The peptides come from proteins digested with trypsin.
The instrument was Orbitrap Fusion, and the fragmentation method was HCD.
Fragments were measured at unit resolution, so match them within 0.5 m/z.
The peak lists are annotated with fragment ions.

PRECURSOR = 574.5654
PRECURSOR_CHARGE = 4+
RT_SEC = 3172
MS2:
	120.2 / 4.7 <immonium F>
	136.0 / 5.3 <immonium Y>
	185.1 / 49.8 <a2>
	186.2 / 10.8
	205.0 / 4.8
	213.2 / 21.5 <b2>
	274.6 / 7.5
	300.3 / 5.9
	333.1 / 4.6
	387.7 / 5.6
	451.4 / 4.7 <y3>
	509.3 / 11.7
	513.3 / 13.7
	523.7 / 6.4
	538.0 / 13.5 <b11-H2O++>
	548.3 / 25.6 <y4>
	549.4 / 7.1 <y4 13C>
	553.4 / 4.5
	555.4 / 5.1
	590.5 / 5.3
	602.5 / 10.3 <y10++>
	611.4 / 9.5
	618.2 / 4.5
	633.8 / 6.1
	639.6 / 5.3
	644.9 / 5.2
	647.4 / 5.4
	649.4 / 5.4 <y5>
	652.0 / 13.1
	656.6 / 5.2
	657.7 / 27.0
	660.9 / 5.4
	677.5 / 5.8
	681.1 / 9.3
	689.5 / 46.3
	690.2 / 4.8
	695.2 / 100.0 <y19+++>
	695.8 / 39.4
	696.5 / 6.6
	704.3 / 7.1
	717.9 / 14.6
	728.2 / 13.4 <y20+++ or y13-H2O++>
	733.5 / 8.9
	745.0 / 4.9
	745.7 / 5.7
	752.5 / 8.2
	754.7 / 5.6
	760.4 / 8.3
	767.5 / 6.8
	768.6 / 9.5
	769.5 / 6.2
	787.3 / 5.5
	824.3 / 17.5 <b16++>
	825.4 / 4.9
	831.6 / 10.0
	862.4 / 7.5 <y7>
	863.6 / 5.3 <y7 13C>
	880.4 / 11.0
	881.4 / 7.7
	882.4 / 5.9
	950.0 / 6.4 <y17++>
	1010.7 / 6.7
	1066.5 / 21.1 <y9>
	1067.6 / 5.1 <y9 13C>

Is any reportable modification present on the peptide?
The answer is no.

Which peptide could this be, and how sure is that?
LVLAGRDPAAQHGFVNTPIYR
Assignment confidence: 99%

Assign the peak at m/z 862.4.
The signal at m/z 862.4 is annotated y7: the last 7 residues (VNTPIYR), charge 1+.

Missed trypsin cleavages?
missed=1; after R6.

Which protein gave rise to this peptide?
Cystathionine beta-lyase (metC, A0A2N9AKC2), residues 18 to 38.

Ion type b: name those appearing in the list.
b2 and b16.